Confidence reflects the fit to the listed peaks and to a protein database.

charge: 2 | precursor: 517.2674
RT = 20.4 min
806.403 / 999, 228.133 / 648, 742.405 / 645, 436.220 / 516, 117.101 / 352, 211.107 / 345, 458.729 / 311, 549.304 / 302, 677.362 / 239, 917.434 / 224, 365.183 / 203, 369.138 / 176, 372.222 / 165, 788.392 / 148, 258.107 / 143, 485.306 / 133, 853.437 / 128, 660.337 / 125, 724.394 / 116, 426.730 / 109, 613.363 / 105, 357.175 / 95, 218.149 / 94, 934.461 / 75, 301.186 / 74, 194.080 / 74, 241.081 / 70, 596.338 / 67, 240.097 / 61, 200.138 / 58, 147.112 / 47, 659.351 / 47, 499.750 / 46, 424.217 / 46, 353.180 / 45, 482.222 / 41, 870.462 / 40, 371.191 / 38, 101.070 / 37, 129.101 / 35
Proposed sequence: VQEQIAM(+15.99)AK [99%]
Modified residues: oxidation on M7
Formula: C43H76N12O15S
Theoretical neutral mass: 1032.5274 Da
Explained intensity: 82%
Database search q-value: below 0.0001
Protein: Acyl-CoA dehydrogenase domain protein (Fjoh_4756, A5FAM0)
Species: Flavobacterium johnsoniae
Measured neutral mass: 1032.520 Da
Order not fixed by the main ion series: none
Interpreted peaks: {"806.403": "y7", "228.133": "b2", "742.405": "y7-CH4SO", "436.220": "y4", "211.107": "b2-NH3", "458.729": "y8-H2O++", "549.304": "y5", "677.362": "y6", "917.434": "y8-NH3", "365.183": "y3", "372.222": "y4-CH4SO", "788.392": "y7-H2O", "258.107": "internal-QE", "485.306": "y5-CH4SO", "660.337": "y6-NH3", "613.363": "y6-CH4SO", "357.175": "b3", "218.149": "y2", "934.461": "y8", "301.186": "y3-CH4SO", "240.097": "internal-QE-H2O", "200.138": "a2", "147.112": "y1", "353.180": "internal-EQI-H2O", "870.462": "y8-CH4SO", "371.191": "internal-EQI", "101.070": "immonium Q", "129.101": "y1-H2O"}

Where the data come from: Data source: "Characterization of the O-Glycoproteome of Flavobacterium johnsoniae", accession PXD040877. Sample source (organism): Flavobacterium johnsoniae UW101. Conditions of this sample: strain: UW101; material: soluble fraction; extract: SDS-PAGE gel bands, trypsin digest. Proteins were digested with trypsin. The peptides were measured on Orbitrap Fusion Lumos.